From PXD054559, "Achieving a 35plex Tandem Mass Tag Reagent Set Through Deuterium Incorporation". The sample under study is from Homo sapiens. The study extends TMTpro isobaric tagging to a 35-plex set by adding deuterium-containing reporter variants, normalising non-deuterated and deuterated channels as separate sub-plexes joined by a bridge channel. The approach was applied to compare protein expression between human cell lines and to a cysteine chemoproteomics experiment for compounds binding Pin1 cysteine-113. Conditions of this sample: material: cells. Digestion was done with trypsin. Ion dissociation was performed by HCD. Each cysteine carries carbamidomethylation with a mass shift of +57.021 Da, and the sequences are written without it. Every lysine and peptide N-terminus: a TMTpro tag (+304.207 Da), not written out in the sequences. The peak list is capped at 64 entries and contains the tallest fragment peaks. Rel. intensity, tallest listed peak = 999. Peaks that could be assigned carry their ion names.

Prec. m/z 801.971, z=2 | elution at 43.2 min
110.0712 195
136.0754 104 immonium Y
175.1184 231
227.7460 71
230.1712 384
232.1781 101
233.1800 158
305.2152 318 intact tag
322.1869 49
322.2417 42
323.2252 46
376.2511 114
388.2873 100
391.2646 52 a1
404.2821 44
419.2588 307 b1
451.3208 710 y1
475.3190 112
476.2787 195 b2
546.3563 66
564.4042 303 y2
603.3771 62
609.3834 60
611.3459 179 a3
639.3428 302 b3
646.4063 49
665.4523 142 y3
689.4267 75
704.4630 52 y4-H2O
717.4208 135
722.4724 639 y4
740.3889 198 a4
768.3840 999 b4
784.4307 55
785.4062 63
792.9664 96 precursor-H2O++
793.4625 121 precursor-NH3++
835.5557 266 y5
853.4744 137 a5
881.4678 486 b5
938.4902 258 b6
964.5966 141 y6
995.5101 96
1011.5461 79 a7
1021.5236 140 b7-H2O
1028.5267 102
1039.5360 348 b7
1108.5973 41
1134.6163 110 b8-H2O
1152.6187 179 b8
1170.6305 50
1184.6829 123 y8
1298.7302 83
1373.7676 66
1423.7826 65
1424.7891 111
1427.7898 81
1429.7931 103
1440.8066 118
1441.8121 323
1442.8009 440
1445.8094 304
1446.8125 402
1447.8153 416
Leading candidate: NGYEIGTIK
Certainty: 99%
PTMs: only the fixed ones | Monoisotopic mass: 1601.9274 Da | Share of listed intensity explained: 58% | Backbone bonds with an ion: 8 of 8 | Organism: Homo sapiens | Precursor neutral mass: 1601.927 Da